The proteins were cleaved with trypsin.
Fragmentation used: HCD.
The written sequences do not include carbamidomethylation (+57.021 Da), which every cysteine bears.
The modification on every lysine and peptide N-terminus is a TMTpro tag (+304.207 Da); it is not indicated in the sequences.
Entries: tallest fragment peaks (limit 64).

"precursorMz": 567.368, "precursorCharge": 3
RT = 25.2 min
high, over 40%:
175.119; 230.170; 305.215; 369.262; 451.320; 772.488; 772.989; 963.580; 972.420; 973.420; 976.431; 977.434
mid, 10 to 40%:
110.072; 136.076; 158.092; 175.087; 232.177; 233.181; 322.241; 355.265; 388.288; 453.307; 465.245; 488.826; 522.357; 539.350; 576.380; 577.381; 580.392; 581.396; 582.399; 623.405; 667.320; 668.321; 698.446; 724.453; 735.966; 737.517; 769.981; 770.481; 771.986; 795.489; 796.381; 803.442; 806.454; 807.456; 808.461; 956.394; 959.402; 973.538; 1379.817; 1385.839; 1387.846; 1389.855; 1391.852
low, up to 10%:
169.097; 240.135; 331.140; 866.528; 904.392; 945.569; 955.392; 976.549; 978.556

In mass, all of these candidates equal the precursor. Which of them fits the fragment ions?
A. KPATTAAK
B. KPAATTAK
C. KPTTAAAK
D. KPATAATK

Answer: B
Count the b and y ions that match: 8 for A, 12 for B, 6 for C and 9 for D.

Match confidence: near certain
Annotated peaks: 240.135 -> internal-PAA, 305.215 -> tag ion, 369.262 -> b1++, 451.320 -> y1+, 453.307 -> b3++, 488.826 -> b4++, 522.357 -> y2+, 539.350 -> b5++, 623.405 -> y3+, 724.453 -> y4+, 737.517 -> b1+, 795.489 -> y5+, 866.528 -> y6+, 945.569 -> y7-H2O+, 963.580 -> y7+